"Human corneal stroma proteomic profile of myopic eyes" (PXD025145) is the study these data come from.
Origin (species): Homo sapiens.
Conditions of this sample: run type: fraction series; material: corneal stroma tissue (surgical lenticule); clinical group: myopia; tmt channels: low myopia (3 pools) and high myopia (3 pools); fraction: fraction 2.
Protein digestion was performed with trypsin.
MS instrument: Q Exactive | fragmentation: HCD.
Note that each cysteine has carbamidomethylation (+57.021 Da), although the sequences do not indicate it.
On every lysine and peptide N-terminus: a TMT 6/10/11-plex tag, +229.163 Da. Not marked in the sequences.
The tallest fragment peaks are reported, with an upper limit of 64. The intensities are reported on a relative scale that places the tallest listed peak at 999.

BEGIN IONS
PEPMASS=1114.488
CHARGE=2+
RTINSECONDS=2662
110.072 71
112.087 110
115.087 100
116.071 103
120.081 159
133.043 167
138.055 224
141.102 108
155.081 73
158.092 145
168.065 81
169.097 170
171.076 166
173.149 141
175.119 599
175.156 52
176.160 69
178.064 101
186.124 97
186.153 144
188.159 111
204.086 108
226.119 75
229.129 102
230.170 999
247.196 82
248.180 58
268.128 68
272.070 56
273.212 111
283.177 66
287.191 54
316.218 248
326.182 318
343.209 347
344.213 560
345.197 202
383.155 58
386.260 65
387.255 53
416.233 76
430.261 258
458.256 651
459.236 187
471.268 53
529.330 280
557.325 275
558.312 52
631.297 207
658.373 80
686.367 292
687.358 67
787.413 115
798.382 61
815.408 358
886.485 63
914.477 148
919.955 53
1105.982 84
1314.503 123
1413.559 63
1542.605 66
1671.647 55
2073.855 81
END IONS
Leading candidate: NNVEQ(deam)VCCSFECQPAR 99%
Modifications: deamidation on Q5 | Explained intensity: 71% | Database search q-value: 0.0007 | Residues the ladder does not order: C7-E11, P14-A15
Labelled peaks: 112.087 = R-NH3 immonium; 120.081 = F immonium; 133.043 = C(cam) immonium; 141.102 = int PA-CO; 158.092 = y1-NH3; 169.097 = int PA; 175.119 = y1; 226.119 = int QP; 229.129 = y2-NH3; 230.170 = whole tag; 316.218 = a1; 326.182 = y3-NH3; 343.209 = y3; 344.213 = b1; 430.261 = a2; 458.256 = b2; 471.268 = y4; 529.330 = a3; 557.325 = b3; 631.297 = y5; 658.373 = a4; 686.367 = b4; 787.413 = a5; 798.382 = b5-NH3; 815.408 = b5; 886.485 = a6; 914.477 = b6; 1105.982 = precursor-NH3++; 1314.503 = y10; 1413.559 = y11; 1542.605 = y12; 1671.647 = y13